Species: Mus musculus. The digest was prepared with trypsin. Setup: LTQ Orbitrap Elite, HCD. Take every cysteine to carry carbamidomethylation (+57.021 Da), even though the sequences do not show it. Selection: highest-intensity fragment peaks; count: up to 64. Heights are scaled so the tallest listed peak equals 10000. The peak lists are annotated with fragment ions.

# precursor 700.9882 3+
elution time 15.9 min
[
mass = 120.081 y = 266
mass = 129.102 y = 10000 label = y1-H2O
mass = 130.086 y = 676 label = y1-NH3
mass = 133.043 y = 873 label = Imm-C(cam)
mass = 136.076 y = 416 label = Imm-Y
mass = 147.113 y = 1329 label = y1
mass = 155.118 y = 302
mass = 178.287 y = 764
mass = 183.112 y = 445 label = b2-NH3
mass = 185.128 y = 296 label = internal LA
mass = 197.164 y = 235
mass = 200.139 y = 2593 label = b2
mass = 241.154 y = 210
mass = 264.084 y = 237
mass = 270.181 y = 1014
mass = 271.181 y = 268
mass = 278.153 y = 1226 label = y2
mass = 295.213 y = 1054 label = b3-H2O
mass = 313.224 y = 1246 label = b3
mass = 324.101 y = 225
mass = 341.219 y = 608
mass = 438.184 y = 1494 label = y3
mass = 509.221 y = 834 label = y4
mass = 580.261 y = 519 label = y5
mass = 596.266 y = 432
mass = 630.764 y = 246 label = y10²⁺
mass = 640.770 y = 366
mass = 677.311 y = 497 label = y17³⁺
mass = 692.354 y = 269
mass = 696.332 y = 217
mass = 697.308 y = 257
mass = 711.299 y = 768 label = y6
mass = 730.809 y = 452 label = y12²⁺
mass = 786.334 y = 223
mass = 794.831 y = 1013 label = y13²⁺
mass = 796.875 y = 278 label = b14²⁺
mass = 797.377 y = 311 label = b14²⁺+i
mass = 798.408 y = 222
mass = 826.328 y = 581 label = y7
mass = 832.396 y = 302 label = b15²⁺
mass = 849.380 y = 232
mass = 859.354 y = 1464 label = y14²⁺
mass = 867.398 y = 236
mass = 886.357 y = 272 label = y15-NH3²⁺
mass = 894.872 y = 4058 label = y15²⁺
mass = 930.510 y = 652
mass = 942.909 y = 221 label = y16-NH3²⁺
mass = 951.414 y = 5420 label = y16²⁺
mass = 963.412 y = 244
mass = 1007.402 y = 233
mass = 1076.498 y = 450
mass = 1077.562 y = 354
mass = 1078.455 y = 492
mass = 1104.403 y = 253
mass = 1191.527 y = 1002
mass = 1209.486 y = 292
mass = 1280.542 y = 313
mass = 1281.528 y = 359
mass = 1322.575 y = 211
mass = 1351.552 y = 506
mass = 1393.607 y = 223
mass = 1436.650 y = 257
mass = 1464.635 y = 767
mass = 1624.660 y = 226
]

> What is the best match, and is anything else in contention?
AKLAEQAERYDDMAACMK [almost certain]